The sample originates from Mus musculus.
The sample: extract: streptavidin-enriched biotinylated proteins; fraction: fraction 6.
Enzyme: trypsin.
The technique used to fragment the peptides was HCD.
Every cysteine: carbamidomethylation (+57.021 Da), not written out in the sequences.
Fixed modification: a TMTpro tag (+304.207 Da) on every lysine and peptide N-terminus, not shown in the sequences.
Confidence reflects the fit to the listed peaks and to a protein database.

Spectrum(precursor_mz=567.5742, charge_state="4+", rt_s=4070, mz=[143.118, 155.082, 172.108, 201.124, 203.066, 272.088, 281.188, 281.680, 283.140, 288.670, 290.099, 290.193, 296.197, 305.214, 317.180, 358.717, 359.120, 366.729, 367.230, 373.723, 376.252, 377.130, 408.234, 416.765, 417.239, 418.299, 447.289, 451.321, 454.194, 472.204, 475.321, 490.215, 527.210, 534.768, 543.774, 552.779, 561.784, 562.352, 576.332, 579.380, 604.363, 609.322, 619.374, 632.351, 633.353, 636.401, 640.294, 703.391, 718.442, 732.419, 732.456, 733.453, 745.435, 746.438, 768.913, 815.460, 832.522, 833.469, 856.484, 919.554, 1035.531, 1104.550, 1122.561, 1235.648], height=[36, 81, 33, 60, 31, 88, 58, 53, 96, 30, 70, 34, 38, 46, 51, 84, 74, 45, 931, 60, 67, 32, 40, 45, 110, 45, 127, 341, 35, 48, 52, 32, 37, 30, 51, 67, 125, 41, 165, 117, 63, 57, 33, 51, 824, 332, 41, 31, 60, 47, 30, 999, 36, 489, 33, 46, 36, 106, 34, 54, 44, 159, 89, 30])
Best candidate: AAEGISSDSLLSVPGQK (prob. 0.99)
Mods: only the fixed ones
Molecular formula: C86[13C]14H169N21[15N]4O33
Calculated mass: 2266.2666 Da
Intensity explained: 79%
From protein: DmX-like protein 2 (Dmxl2, Q8BPN8)
Taxon: Mus musculus
Order not shown by the fragments: S7-D8
Peak labels:
y4: 733.453
y4^2: 367.230
b4: 633.353
b5: 746.438
y1: 451.321
y3: 636.401
b3: 576.332
b9-H2O: 1104.550
b2: 447.289
y2: 579.380
b6: 833.469
internal-PGQ: 283.140
b9: 1122.561
internal-SSD-H2O: 272.088
y4-NH3^2: 358.717
internal-PG: 155.082
internal-SSD: 290.099
b1: 376.252
internal-IS: 201.124
a5: 718.442
y6: 919.554
y2-NH3^2: 281.680
whole tag: 305.214
b6-H2O: 815.460
y5^2: 416.765
b8: 1035.531
y2-NH3: 562.352
y5: 832.522
y2^2: 290.193
y3-NH3: 619.374
internal-SSDS: 377.130
internal-SD: 203.066
b10: 1235.648